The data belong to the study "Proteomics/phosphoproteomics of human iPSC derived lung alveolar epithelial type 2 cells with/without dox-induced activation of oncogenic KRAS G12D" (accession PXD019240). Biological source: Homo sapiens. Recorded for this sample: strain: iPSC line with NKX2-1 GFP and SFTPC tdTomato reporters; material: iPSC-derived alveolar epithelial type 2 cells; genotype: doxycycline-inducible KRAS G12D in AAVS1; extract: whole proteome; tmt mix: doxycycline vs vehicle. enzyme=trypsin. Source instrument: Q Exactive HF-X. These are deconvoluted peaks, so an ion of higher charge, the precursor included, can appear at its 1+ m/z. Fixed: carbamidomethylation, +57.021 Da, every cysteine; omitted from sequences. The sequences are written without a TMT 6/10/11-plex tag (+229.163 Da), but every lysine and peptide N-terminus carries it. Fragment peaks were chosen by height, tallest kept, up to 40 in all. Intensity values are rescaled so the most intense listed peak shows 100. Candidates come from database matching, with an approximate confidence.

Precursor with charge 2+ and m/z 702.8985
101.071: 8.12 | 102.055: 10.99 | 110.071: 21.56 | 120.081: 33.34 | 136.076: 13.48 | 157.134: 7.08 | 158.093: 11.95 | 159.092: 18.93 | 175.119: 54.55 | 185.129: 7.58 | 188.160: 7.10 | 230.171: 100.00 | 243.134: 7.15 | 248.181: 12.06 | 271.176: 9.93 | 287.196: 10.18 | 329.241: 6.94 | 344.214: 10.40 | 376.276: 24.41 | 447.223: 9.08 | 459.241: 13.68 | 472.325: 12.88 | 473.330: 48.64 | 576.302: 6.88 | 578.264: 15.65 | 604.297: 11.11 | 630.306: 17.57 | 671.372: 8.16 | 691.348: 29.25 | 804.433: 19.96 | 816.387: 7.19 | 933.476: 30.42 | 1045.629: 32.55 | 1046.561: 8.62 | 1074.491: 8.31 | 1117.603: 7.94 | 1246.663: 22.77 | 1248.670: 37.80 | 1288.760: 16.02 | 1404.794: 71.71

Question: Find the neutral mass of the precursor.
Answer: Take the m/z, subtract 1.00728, multiply what remains by 2, and you get 1403.782 Da.

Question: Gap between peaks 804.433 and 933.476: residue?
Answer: It works out to 129.043, which fits glutamate (E) (residue mass 129.043).

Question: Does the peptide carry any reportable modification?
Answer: No reportable modification.

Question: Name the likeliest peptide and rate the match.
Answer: GCMLIELALR - near certain

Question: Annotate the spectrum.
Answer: immonium E = 102.055; y1-NH3 = 158.093; y1 = 175.119; cleaved tag = 230.171; y2-NH3 = 271.176; b2 = 447.223; y4 = 472.325; b3 = 578.264; b4 = 691.348; b5 = 804.433; b6 = 933.476; b7 = 1046.561; b8 = 1117.603; precursor = 1404.794

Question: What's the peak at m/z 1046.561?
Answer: Peak at m/z 1046.561, assigned b7: the first 7 residues (GCMLIEL), charge 1+.

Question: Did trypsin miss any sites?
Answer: Missed cleavages: none.